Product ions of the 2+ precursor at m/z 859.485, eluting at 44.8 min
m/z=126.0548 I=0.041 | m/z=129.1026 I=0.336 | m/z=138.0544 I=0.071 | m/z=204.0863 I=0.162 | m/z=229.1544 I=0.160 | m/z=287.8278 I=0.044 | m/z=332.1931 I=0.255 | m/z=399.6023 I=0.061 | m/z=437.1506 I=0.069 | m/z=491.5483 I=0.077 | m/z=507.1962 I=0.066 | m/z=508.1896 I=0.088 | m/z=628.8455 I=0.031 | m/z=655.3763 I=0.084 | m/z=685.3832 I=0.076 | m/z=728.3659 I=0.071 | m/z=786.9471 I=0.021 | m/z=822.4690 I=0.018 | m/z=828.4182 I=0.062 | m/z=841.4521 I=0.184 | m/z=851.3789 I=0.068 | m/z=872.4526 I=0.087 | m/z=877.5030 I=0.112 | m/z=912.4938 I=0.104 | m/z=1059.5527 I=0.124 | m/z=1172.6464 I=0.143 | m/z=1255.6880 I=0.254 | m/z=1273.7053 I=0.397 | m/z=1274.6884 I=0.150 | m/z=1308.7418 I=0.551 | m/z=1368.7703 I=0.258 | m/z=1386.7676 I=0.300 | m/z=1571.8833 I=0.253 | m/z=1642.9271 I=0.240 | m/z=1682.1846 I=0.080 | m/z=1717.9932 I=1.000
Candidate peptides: {"VKEFSHIAFLTIKGAG": "almost certain, 98%"}
Modifications: none; Chemical formula: C81H128N20O21; Theoretical neutral mass: 1716.9563 Da; Explained intensity: 46%; Bond coverage: 9 of 15; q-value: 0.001; Organism: Homo sapiens; Stretches of unproven order: V1-H6, K13-G14
Explained peaks:
1273.7053,b11
1386.7676,b12
1368.7703,b12-H2O
332.1931,y4
1255.6880,b11-H2O
1571.8833,b14
1642.9271,b15
841.4521,b7
1172.6464,b10
1059.5527,b9
877.5030,y9
912.4938,b8
685.3832,b12-NH3++
728.3659,b6
628.8455,b11-NH3++

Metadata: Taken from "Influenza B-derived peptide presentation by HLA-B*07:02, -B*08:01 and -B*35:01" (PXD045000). The material is from Homo sapiens. Sample details: strain: C1R.B*07:02; material: B-lymphoblastoid cells; genotype: transfected with HLA-B*07:02; treatment: uninfected; extract: HLA class I peptides immunopurified with W6/32 antibody; fraction: pool 6. Digestion protocol: none (no protease). Mass spectrometer used: Q Exactive.